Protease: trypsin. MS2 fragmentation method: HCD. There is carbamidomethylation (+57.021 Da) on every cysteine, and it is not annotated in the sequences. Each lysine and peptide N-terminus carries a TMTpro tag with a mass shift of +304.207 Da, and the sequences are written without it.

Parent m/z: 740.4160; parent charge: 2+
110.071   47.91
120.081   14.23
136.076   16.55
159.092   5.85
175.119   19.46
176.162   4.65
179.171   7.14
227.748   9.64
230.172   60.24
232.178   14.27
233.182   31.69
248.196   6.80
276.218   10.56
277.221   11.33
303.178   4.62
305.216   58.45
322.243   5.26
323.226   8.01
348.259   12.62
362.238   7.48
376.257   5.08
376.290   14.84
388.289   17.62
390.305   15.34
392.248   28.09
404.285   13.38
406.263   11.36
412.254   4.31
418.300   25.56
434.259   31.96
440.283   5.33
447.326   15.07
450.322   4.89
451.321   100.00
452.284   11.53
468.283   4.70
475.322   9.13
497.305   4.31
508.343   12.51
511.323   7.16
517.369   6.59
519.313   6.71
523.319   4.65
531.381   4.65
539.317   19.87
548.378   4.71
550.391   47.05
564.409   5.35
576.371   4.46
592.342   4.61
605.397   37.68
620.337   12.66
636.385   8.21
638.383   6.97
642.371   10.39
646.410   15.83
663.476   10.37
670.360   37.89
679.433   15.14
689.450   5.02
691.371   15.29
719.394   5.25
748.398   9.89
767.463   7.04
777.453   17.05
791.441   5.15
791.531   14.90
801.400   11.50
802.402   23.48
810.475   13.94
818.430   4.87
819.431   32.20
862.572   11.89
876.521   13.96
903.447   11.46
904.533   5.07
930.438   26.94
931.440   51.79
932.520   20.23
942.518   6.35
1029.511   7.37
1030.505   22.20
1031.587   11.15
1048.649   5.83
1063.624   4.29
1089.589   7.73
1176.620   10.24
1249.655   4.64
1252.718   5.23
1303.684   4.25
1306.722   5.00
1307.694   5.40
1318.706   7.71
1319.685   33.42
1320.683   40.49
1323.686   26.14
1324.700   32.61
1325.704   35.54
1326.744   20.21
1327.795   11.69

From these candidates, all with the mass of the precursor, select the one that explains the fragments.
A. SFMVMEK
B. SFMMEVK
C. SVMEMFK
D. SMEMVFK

Chosen: B (SFMMEVK). Per candidate, the matched b and y ions number 6 for A, 10 for B, 3 for C and 3 for D.

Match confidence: firm
Peak labels: 120.08 -> Imm-F | 305.22 -> intact tag | 392.25 -> b1 | 451.32 -> y1 | 511.32 -> a2 | 539.32 -> b2 | 550.39 -> y2 | 670.36 -> b3 | 679.43 -> y3 | 801.40 -> b4 | 810.48 -> y4 | 930.44 -> b5 | 1029.51 -> b6